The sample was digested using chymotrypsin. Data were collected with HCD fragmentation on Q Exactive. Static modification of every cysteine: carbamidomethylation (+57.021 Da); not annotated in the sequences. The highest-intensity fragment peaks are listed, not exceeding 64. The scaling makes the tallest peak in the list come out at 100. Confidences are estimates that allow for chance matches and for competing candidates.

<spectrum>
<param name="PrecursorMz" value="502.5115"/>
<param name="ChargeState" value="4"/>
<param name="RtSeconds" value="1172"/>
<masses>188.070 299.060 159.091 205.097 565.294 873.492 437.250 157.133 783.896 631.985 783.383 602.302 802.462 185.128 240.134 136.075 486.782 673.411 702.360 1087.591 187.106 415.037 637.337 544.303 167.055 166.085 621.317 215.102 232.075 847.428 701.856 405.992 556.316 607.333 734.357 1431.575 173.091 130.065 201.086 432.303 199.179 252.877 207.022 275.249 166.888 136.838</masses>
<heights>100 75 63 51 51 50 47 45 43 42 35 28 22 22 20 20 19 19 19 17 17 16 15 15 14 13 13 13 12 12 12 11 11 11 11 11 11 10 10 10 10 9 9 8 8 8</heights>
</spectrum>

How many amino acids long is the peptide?
16 amino acid residues.

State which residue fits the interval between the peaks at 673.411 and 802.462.
Subtraction gives 129.051, which matches the residue mass of glutamate (E) (129.043).

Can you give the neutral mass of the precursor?
2006.017 Da, which is the difference m/z − 1.00728 multiplied by 4.

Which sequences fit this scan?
{"LAEKYEWDVAEARKIW": "very strong, 99%"}

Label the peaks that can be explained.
{"y1": 205.10, "y5": 673.41, "y6": 802.46, "y7": 873.49, "y7²⁺": 437.25, "y8²⁺": 486.78, "y9": 1087.59, "y9²⁺": 544.30, "y10²⁺": 637.34, "y11²⁺": 701.86, "y12²⁺": 783.38, "y13²⁺": 847.43, "y13³⁺": 565.29, "y15³⁺": 631.99, "b2": 185.13, "a2": 157.13, "internal AE-CO": 173.09, "internal DV-CO": 187.11, "internal AE": 201.09, "internal DV": 215.10, "imm Y": 136.08, "imm W": 159.09, "y11²⁺ 13C": 702.36}